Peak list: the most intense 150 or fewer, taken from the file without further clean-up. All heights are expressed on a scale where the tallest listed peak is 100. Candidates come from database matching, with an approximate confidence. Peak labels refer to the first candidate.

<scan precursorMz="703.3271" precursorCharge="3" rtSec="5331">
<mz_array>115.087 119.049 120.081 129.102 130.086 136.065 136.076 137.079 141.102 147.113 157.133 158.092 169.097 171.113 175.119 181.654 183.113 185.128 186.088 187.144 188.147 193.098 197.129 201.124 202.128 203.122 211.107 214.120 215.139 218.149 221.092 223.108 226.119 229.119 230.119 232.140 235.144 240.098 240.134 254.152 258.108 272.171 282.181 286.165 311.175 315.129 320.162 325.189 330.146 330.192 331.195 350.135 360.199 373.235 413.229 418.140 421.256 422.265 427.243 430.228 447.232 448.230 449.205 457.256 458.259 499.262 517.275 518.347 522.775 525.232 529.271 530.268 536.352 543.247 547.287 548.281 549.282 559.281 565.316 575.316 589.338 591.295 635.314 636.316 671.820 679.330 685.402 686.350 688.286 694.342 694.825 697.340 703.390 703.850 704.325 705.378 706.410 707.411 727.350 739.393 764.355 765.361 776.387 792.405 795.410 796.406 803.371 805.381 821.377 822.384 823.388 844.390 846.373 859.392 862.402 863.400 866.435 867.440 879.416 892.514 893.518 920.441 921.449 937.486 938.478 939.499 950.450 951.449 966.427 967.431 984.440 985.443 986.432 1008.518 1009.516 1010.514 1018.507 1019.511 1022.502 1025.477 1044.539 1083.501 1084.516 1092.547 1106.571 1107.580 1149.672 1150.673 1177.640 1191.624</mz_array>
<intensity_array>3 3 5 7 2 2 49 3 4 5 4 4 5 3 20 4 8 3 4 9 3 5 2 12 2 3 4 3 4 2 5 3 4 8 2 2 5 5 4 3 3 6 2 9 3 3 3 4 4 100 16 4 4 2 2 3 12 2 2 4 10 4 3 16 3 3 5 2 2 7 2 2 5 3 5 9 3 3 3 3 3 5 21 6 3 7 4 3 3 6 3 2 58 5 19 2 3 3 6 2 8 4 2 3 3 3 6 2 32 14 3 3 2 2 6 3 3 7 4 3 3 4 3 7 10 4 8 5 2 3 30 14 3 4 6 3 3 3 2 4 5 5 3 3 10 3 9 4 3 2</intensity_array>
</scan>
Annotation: 175.12 (y1 +R); 360.20 (y3 +GQ); 447.23 (y4 +S); 548.28 (y5 +T); 635.31 (y6 +S); 764.36 (y7 +E); 821.38 (y8 +G); 984.44 (y9 +Y); 1083.50 (y10 +V); 229.12 (b2 +EV); 543.25 (b5 +EQG); 805.38 (b7 +YV); 862.40 (b8 +G); 158.09 (y1-NH3); 530.27 (y5-H2O); 803.37 (y8-H2O); 966.43 (y9-H2O); 211.11 (b2-H2O); 525.23 (b5-H2O); 688.29 (b6-H2O); 844.39 (b8-H2O); 201.12 (a2); 315.13 (internal-EQG); 320.16 (internal-GYV); 350.14 (internal-YGE); 449.21 (internal-VYGE); 136.08 (immonium Y); 137.08 (immonium Y iso1); 202.13 (a2 iso1); 448.23 (y4 iso1); 549.28 (y5 iso1); 636.32 (y6 iso1); 765.36 (y7 iso1); 822.38 (y8 iso1); 823.39 (y8 iso2); 863.40 (b8 iso1); 967.43 (y9-H2O iso1); 985.44 (y9 iso1)
Best hit: EVEQGYVGYVYGESTSGQR
ID confidence: very high
Calculated monoisotopic mass: 2106.9494 Da
Error: +4.8 ppm
Cleavages seen: 13 of 18
Protein: propanoyl-CoA C-acyltransferase (ltp1, O33332)
Species: Mycobacterium tuberculosis
Precursor neutral mass: 2106.959 Da
Order not fixed by the main ion series: E1-V2, E3-G5, Y6-V7, G17-Q18

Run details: The sample originates from Mycobacterium tuberculosis H37Rv. Digested with trypsin. Instrument | Orbitrap Eclipse.